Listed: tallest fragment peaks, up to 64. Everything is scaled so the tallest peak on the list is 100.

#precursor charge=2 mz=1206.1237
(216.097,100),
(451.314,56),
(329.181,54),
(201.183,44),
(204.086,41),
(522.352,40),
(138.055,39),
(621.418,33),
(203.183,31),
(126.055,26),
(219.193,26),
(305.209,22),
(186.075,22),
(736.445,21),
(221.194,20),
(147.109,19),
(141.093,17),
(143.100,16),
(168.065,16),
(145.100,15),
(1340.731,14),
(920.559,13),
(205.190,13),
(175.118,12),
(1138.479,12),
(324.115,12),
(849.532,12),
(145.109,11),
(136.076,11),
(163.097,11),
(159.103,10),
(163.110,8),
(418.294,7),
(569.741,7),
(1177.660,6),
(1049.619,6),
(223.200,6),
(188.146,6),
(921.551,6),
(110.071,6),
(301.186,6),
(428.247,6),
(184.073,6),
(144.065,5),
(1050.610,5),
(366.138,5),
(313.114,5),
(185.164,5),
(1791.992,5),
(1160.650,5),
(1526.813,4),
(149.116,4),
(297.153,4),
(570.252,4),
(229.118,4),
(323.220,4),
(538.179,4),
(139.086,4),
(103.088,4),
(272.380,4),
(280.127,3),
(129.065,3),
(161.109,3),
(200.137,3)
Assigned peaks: y1+ at 451.314; y2+ at 522.352; y3+ at 621.418; y4+ at 736.445; y5+ at 849.532; y6+ at 920.559; y7+ at 1049.619; y8+ at 1177.660; y9+ at 1340.731; b2+ at 216.097; b3+ at 329.181; b4+ at 428.247; y8-NH3+ at 1160.650; a3+ at 301.186; internal VE at 229.118; imm Y at 136.076; cleaved tag at 305.209
Candidate: TNIVENSQNAYQEALDVAK(itraq8)
Probability: 0.99
Alternatives: n/a
PTMs: an iTRAQ 8-plex tag on K19
Formula: C96[13C]7H167N28[15N]O37
Error: +1.9 ppm
Bond coverage: 12 of 18
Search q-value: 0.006
Protein's organism: Trichinella pseudospiralis

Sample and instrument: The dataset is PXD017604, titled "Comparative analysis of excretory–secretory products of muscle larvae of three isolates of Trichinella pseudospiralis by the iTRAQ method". The sample derives from Trichinella pseudospiralis. Proteins were digested with trypsin. The instrument was Q Exactive.